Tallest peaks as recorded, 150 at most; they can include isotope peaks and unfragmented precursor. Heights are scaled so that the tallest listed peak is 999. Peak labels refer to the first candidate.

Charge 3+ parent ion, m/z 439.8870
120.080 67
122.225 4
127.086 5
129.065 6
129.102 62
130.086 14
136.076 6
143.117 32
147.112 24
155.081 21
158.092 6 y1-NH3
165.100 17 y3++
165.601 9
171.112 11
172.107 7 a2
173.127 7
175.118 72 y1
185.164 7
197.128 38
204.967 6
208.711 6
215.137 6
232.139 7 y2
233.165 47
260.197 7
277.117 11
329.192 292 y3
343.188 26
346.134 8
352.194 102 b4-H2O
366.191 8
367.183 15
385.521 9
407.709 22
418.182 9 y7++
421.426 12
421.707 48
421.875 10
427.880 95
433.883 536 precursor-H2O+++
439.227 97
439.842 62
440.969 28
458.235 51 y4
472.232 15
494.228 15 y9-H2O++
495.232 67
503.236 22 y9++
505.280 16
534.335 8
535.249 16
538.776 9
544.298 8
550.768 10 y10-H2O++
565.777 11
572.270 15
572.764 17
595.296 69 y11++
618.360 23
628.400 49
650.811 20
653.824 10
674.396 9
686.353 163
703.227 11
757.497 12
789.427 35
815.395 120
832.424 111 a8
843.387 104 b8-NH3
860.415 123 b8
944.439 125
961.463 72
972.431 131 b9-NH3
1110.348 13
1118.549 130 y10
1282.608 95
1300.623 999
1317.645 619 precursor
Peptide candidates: {"QALGLPLEEPGR with a calcium ion in place of two protons (+37.947 Da) (unlocalised)": "90%"}

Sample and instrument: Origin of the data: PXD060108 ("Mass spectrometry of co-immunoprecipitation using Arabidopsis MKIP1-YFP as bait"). The sample material stems from Arabidopsis thaliana. Co-immunoprecipitation with anti-YFP beads coupled to shotgun proteomics was used to identify proteins bound to the plastid protein MKIP1 in Arabidopsis lines expressing MKIP1-YFP, with untransformed wild-type (Col-0) plants as controls. Three independent experiments with multiple replicate plants were analysed separately. Experimental condition: strain: Col-0; extract: anti-YFP co-immunoprecipitate. The digest was prepared with trypsin. Note that the instrument was Q Exactive. Multiply charged fragments may be listed at their singly charged m/z, since the data were charge-deconvoluted.